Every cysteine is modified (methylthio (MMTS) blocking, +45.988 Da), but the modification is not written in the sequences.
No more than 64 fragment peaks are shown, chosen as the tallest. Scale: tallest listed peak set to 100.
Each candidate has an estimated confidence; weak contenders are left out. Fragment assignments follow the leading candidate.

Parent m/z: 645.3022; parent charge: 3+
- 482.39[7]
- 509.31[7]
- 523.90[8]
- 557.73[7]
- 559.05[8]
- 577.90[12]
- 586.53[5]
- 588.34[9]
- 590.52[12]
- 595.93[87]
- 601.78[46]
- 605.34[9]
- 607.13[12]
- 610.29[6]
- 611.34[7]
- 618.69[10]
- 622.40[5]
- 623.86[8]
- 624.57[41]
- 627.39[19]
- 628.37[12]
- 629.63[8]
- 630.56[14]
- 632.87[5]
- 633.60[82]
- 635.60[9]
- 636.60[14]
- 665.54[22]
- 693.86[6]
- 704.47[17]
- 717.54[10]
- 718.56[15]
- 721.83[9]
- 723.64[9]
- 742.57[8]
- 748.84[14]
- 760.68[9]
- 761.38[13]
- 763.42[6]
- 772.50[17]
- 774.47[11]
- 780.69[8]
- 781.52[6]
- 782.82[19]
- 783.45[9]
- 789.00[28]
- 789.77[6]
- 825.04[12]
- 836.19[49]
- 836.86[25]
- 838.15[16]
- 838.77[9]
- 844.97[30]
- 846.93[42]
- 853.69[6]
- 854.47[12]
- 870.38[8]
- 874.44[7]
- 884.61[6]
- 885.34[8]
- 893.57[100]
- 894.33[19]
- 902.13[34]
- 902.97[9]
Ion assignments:
y5 624.57
y6 +H 761.38
y7 +L 874.44
y9++ +AT 523.90
y10++ +E 588.34
y12++ +EM 718.56
y13++ +E 782.82
y14++ +Q 846.93
b14++ 844.97
b15++ +N 902.13
b5-H2O 610.29
b5-NH3 611.34
b7-H2O 870.38
Peptide matches:
- QLQEEMEATLHDIQNI plus a sodium ion in place of a proton (+21.982 Da), site not determined - 0.90
Observed mass: 1932.885 Da

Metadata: Biological source: Bemisia tabaci. Experimental condition: material: whole adult insects; medium: cotton seedlings. Proteolysis: trypsin. The experiment used LTQ Orbitrap Velos as its mass spectrometer. Fragments were measured at unit resolution, so match them within 0.5 m/z.